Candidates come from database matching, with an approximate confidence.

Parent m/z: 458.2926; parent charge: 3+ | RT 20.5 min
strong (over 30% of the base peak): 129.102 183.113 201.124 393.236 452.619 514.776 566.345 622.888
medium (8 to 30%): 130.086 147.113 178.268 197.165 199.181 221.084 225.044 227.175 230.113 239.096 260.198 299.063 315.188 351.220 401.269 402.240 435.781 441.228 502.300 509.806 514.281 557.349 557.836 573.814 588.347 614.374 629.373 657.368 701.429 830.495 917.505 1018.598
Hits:
- KLLSTSAKRIQK (0.90)
Mods: none
Formula: C60H113N19O17
Calculated mass: 1371.8562 Da
Matched intensity: 44%
Cleavages seen: 5 of 11
Precursor neutral mass: 1371.856 Da
Residues the ladder does not order: S4-A7, K8-Q11
Fragment matches: 147.113 = y1 +K, 1018.598 = y9, 509.806 = y9++, 566.345 = y10++ +L, 622.888 = y11++ +L, 701.429 = b7, 351.220 = b7++, 129.102 = y1-H2O, 130.086 = y1-NH3, 557.349 = y10-H2O++, 557.836 = y10-NH3++, 614.374 = y11-NH3++, 452.619 = precursor-NH3+++

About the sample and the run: In terms of species, the sample is from Homo sapiens. The sample: clinical group: acute myeloid leukemia; extract: HLA-bound peptides (immunoprecipitation). A protease was not used on the sample before the peptides were measured. Fragmentation | HCD.